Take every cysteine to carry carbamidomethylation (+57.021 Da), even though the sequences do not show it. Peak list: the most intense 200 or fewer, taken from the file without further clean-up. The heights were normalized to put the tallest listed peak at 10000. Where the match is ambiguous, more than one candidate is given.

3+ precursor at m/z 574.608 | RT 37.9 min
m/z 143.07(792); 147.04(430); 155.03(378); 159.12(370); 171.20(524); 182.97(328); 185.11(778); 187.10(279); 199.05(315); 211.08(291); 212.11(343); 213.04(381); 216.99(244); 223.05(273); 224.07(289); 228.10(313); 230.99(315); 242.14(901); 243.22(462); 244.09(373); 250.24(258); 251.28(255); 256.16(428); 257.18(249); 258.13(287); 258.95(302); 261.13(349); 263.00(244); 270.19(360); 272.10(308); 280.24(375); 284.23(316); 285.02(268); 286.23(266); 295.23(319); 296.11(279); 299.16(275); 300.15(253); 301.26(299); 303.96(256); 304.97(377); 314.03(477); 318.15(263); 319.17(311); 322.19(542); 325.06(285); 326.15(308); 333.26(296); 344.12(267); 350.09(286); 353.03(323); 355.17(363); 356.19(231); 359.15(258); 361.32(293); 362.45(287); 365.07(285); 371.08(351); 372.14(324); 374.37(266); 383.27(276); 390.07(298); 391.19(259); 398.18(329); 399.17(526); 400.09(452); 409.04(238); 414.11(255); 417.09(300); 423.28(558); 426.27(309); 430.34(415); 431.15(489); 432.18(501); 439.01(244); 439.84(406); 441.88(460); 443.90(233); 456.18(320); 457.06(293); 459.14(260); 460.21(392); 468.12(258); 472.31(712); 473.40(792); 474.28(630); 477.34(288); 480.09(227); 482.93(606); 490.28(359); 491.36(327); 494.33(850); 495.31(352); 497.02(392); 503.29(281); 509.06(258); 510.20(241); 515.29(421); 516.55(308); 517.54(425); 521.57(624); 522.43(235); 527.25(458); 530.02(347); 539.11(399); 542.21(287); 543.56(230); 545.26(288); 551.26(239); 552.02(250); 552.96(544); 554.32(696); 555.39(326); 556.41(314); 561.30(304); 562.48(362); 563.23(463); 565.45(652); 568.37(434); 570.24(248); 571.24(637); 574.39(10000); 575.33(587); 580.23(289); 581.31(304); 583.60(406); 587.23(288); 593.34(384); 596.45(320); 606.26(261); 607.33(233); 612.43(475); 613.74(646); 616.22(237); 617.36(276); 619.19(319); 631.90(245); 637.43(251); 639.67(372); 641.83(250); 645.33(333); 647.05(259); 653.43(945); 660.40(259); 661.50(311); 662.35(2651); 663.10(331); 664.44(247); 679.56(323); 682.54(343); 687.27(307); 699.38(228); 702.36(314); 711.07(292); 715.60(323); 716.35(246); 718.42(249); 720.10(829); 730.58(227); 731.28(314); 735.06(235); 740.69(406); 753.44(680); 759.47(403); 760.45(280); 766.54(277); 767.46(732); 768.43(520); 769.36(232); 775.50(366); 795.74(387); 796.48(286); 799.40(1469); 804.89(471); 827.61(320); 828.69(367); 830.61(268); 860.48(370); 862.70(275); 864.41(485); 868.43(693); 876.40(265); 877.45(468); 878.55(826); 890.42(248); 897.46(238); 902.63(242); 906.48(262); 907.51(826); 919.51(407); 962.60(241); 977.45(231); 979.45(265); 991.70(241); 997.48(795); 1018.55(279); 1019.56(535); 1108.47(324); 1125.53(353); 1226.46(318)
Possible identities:
* LGLDPTQEDCVATHR[+10.0083] | very high, 99%
Formula: C64[13C]6H114N18[15N]4O26S
Intensity explained: 15%
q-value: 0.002
Protein: Hexokinase-2 (HK2, P52789)
Protein positions: 359-373
Species: Homo sapiens
Interpreted peaks:
- y1 +R[+10.0083], 185.11
- y2 +H, 322.19
- y3 +T, 423.28
- y4 +A, 494.33
- y5 +V, 593.34
- y6 +C, 753.44
- y7 +D, 868.43
- y8 +E, 997.48
- y9 +Q, 1125.53
- y11^2 +PT, 662.35
- y12^2 +D, 720.10
- y14^2 +GL, 804.89
- b2 +LG, 171.20
- b3 +L, 284.23
- b4 +D, 399.17
- b10^2, 565.45
- y11-H2O^2, 653.43
- y4 isotope, 495.31

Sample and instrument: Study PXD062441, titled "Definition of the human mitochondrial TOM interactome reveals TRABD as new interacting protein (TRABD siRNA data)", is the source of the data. The sample under study is from Homo sapiens. Conditions of this sample: strain: HEK293 Flp-In T-REx; material: whole cell lysate; medium: SILAC DMEM high glucose with 10% dialyzed FBS; time: 72 h after siRNA transfection; silac mix: TRABD siRNA versus non-targeting siRNA. Proteolysis was carried out with trypsin. Instrument: Orbitrap Ascend; fragmentation: HCD. Fragment tolerance: 0.5 m/z.